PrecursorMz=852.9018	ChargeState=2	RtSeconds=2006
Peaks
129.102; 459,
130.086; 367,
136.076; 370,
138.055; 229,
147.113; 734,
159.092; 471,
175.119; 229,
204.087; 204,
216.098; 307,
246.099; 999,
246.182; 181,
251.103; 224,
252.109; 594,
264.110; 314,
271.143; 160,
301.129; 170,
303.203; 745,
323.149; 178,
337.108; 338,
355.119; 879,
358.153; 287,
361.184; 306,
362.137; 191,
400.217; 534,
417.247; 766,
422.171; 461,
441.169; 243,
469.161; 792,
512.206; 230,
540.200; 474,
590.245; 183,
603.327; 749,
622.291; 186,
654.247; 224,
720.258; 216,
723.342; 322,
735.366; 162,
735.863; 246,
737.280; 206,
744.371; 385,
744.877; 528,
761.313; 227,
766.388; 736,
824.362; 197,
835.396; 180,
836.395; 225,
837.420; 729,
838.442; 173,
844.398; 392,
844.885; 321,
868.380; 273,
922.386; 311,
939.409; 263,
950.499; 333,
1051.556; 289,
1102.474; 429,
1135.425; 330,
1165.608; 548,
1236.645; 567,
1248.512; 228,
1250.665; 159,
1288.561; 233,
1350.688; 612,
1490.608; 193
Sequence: GC(+57.02)HNANTLAYWNGVK (very high)
Elemental formula: C74H109N23O22S
Monoisotopic mass: 1703.7838 Da
Explained intensity: 74%
Cleavages seen: 13 of 14
Assignments: 147.113 -> y1, 246.182 -> y2, 303.203 -> y3, 417.247 -> y4, 603.327 -> y5, 766.388 -> y6, 837.420 -> y7, 950.499 -> y8, 1051.556 -> y9, 1165.608 -> y10, 1236.645 -> y11, 1350.688 -> y12, 744.371 -> y13++, 355.119 -> b3, 469.161 -> b4, 540.200 -> b5, 654.247 -> b6, 868.380 -> b8, 939.409 -> b9, 1102.474 -> b10, 1288.561 -> b11, 129.102 -> y1-H2O, 130.086 -> y1-NH3, 400.217 -> y4-NH3, 735.366 -> y13-H2O++, 735.863 -> y13-NH3++, 337.108 -> b3-H2O, 737.280 -> b7-H2O, 922.386 -> b9-NH3, 441.169 -> a4, 512.206 -> a5, 844.398 -> prec-NH3++, 216.098 -> internal NT, 252.109 -> internal HN, 271.143 -> internal NGV, 301.129 -> internal WN, 323.149 -> internal HNA, 358.153 -> internal WNG, 136.076 -> imm(Y), 159.092 -> imm(W), 744.877 -> y13++ isotope

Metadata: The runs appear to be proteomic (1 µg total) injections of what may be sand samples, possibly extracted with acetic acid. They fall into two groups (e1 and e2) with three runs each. The protein sample was treated with trypsin for digestion. Fragmentation mode: HCD.